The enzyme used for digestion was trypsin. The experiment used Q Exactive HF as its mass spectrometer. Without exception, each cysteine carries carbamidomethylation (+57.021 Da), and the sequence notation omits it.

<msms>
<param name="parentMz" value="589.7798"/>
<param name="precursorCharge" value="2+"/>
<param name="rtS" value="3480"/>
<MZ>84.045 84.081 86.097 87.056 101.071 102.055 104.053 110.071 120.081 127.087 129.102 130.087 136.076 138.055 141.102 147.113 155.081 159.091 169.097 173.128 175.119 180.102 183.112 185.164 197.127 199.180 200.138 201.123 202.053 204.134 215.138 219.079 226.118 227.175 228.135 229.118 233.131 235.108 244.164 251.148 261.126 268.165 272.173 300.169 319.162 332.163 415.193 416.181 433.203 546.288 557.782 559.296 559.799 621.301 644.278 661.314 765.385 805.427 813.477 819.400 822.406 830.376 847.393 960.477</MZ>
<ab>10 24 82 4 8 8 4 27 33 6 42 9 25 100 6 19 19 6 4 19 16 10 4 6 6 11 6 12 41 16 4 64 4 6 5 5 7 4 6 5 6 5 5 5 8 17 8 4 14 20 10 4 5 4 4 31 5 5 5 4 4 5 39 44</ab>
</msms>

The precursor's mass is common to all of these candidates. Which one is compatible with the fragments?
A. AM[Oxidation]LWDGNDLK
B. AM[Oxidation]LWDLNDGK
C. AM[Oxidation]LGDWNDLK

AM[Oxidation]LWDLNDGK, option B. Compare the matched b and y ions: 7 for A, 10 for B and 5 for C.

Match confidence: secure, 99%
Peak annotations:
| m/z | ion |
|---|---|
| 84.081 | K-NH3 immonium |
| 86.097 | L/I immonium |
| 87.056 | N immonium |
| 104.053 | M immonium |
| 129.102 | y1-H2O |
| 130.087 | y1-NH3 |
| 147.113 | y1 |
| 155.081 | b2-CH4SO |
| 159.091 | W immonium |
| 200.138 | internal LN-CO |
| 201.123 | internal DL-CO |
| 204.134 | y2 |
| 219.079 | b2 |
| 228.135 | internal LN |
| 229.118 | internal DL |
| 233.131 | internal M[Oxidation]L-CO |
| 261.126 | internal M[Oxidation]L |
| 268.165 | b3-CH4SO |
| 272.173 | internal LW-CO |
| 300.169 | internal LW |
| 319.162 | y3 |
| 332.163 | b3 |
| 415.193 | y4-H2O |
| 416.181 | y4-NH3 |
| 433.203 | y4 |
| 546.288 | y5 |
| 557.782 | p-CH4SO^2 |
| 661.314 | y6 |
| 847.393 | y7 |
| 960.477 | y8 |